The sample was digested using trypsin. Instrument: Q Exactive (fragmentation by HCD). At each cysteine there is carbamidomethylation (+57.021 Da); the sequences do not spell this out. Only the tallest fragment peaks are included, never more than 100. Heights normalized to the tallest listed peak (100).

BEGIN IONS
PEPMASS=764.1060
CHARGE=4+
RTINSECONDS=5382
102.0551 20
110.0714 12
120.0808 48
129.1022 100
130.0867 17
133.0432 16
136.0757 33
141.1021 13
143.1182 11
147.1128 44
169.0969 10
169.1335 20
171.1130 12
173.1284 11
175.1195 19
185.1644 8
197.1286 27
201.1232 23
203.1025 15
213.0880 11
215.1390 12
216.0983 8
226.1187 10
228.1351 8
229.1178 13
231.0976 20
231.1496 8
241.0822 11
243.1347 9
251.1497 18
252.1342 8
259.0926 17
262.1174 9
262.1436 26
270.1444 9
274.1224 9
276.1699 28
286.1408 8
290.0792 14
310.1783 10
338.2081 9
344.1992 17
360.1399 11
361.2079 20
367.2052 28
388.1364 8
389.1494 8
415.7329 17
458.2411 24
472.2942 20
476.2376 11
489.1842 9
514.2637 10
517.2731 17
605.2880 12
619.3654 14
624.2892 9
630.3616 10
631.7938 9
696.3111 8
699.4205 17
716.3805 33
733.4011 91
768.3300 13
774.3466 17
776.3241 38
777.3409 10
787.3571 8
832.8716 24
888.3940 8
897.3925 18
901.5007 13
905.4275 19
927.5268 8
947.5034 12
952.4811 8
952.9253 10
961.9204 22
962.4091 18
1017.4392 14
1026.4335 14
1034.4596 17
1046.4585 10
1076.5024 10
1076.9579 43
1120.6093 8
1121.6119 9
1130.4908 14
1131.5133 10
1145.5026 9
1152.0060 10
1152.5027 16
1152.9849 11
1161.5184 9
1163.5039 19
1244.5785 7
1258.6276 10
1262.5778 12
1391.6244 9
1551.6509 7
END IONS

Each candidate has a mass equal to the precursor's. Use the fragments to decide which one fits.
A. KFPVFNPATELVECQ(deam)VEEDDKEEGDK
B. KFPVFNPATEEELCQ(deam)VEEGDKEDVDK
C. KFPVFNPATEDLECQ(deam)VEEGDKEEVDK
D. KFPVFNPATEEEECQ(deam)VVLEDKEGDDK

It's B: KFPVFNPATEEELCQ(deam)VEEGDKEDVDK. The b and y ions that match come to 15 for A, 28 for B, 15 for C and 16 for D.

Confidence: very strong
Peak identities:
102.0551  imm. E
120.0808  imm. F
129.1022  y1-H2O
130.0867  y1-NH3
133.0432  imm. C(cam)
141.1021  int PA-CO
147.1128  y1
169.0969  int PA
169.1335  int PV-CO
197.1286  int PV
201.1232  int Q(deam)V-CO
203.1025  int TE-CO
213.0880  int TE-H2O
215.1390  int EL-CO
228.1351  b4-NH3^2
229.1178  int Q(deam)V
231.0976  int TE
241.0822  int EE-H2O
243.1347  int EL
252.1342  int PAT-H2O
259.0926  int EE
262.1174  int FN
262.1436  y2
270.1444  int PAT
274.1224  int LC
276.1699  b2
290.0792  int CQ(deam)
310.1783  b5^2
344.1992  int FPV
360.1399  int TEE
361.2079  y3
367.2052  b6^2
388.1364  int EEE
389.1494  int CQ(deam)V
415.7329  b7^2
458.2411  int PVFN
472.2942  b4
476.2376  y4
489.1842  int TEEE
605.2880  y5
619.3654  b5
631.7938  y11^2
696.3111  y12^2
716.3805  b6-NH3
733.4011  b6
774.3466  y20^3
776.3241  y13^2
832.8716  y14^2
888.3940  y8-NH3
897.3925  y15^2
901.5007  b8
905.4275  y8
952.9253  y16-H2O^2
961.9204  y16^2
1017.4392  y9-NH3
1026.4335  y17^2
1034.4596  y9
1076.9579  y18^2
1145.5026  y10-H2O
1152.0060  b20-H2O^2
1152.5027  b20-NH3^2
1163.5039  y10
1244.5785  y11-H2O
1262.5778  y11
1391.6244  y12
1551.6509  y13